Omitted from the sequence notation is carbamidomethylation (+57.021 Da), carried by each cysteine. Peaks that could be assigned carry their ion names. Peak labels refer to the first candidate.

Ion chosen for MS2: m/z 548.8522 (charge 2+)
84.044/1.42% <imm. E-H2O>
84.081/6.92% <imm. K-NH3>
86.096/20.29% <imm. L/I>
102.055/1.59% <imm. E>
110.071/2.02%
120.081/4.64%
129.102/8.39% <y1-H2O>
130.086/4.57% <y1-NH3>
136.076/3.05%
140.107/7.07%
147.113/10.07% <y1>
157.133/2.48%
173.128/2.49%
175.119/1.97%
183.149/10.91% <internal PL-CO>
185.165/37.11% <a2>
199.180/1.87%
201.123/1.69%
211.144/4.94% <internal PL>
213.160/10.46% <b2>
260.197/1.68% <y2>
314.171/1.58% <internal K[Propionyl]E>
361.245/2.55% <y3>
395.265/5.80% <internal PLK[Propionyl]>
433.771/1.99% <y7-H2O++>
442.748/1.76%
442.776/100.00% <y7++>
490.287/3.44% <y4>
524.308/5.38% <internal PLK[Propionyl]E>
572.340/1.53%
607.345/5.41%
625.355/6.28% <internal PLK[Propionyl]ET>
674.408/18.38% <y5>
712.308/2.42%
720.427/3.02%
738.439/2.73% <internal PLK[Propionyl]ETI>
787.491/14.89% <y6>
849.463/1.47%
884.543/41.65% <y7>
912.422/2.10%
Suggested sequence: LVPLK[Propionyl]ETIK - 0.90
Chemical formula: C52H93N11O14 | Calculated mass: 1095.6903 Da | Share of listed intensity explained: 88% | Cleavages seen: 7 of 8 | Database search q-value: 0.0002 | From protein: ATP synthase F(1) complex subunit beta, mitochondrial (ATP5F1B, P06576) | Protein's organism: Homo sapiens | Precursor neutral mass: 1095.690 Da

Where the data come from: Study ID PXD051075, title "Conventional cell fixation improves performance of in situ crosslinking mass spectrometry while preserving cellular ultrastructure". Organisms in this study: Escherichia coli and Homo sapiens. Sample conditions: strain: A549; material: cells; treatment: 4% formaldehyde fixation; dose: 1 mM labeling reagent; time: 30 min labeling; medium: Ham's F-12K with 10% FBS. Proteins were proteolysed with trypsin. Instrument: Orbitrap Eclipse, HCD.